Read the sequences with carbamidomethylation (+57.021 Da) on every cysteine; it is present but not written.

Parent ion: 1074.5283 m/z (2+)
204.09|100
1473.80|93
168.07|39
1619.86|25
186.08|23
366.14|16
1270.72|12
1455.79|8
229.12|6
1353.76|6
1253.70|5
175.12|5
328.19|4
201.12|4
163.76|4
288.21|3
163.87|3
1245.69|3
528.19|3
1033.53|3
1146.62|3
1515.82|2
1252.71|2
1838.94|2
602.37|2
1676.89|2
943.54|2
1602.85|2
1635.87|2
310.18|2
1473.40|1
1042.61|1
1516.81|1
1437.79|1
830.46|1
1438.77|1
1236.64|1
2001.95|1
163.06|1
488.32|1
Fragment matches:
- ox HexNAc-2H2O, 168.07
- y1, 175.12
- ox HexNAc-H2O, 186.08
- a2, 201.12
- ox HexNAc, 204.09
- b2, 229.12
- y2, 288.21
- b3-H2O, 310.18
- b3, 328.19
- ox HexHexNAc, 366.14
- y4, 488.32
- ox Hex2HexNAc, 528.19
- y5, 602.37
- y7, 830.46
- y8, 943.54
- y9, 1042.61
- Y0, 1270.72
- Y1, 1473.80
- Y1+Fuc, 1619.86
- Y2, 1676.89
- Y3, 1838.94
Candidates, best first:
1. EVVLNN(HexNAc2Hex2Fuc1)NTVIR via the M+1 peak (confidence 0.90)
Modified residues: an N-glycan of composition HexNAc2Hex2Fuc1 on N6
Elemental formula: C88H151N19O42
Theoretical neutral mass: 2146.0264 Da
Explained intensity: 87%
Protein: Serine protease nudel (692672, A0A8R2C6P3)
Species: Bombyx mori
Neutral mass: 2147.042 Da (M+1 peak)

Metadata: Sample from Bombyx mori. Sample details: material: whole animal; time: egg, freshly laid (white); stage: egg. The protease used was trypsin. Mass spectrometer: Orbitrap Exploris 480. Fragmentation method: HCD.